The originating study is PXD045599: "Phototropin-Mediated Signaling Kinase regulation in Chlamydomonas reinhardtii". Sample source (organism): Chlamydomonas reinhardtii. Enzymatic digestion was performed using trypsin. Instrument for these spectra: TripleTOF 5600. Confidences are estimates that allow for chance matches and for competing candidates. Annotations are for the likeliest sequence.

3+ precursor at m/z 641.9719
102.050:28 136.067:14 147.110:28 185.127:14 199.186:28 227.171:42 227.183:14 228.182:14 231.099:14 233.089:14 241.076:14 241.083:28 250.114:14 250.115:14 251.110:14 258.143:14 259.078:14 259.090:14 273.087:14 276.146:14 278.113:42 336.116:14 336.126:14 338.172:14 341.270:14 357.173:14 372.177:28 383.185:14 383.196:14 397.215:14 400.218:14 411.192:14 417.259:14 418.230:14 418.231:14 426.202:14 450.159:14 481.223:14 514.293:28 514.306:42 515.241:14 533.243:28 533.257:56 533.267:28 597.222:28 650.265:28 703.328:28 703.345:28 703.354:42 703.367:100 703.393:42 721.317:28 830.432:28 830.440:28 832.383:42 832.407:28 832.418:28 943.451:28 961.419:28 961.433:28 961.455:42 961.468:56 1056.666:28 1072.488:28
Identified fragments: 703.367 = y7, 533.257 = y5, 278.113 = b2, 961.455 = y9, 147.110 = y1, 372.177 = internal LEE, 721.317 = b7, 832.407 = y8, 943.451 = y9-18, 1072.488 = y10-18, 250.115 = a2, 258.143 = y2-18, 400.218 = y4-18, 418.230 = y4, 450.159 = b4, 481.223 = y9^2+, 515.241 = y5-18
Proposed peptides:
  NYGDLSALEEEGLDAAEK (99%)
Mods: none | Chemical formula: C81H126N20O34 | Precursor mass error: +10.0 ppm | Explained intensity: 32% | Bond coverage: 9 of 17 | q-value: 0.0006 | Stretches of unproven order: N1-Y2, G3-D4, L5-A7, L8-E9, G12-L13, A15-E17